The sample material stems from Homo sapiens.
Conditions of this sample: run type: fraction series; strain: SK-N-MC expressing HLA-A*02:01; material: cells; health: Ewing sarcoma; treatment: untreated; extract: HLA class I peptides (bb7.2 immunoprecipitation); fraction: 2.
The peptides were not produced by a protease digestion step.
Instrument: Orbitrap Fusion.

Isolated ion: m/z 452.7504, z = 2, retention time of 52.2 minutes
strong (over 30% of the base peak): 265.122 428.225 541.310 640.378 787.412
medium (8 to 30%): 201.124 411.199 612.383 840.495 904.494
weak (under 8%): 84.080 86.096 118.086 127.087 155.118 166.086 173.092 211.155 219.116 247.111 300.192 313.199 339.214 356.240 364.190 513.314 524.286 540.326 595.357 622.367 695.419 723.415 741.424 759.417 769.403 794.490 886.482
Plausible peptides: {"RVGDIVM[Oxidation]V": 0.99}
Monoisotopic mass: 903.4848 Da
Bond coverage: 5 of 7
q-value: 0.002
Order not fixed by the main ion series: R1-G3
Interpreted peaks: {"86.096": "immonium L/I", "118.086": "y1", "201.124": "y2-CH4SO", "247.111": "y2-H2O", "265.122": "y2", "300.192": "y3-CH4SO", "313.199": "b3", "364.190": "y3", "411.199": "b4-NH3", "428.225": "b4", "513.314": "a5", "524.286": "b5-NH3", "541.310": "b5", "612.383": "a6", "622.367": "b6-H2O", "640.378": "b6", "723.415": "b7-CH4SO", "759.417": "a7", "769.403": "b7-H2O", "787.412": "b7", "904.494": "p"}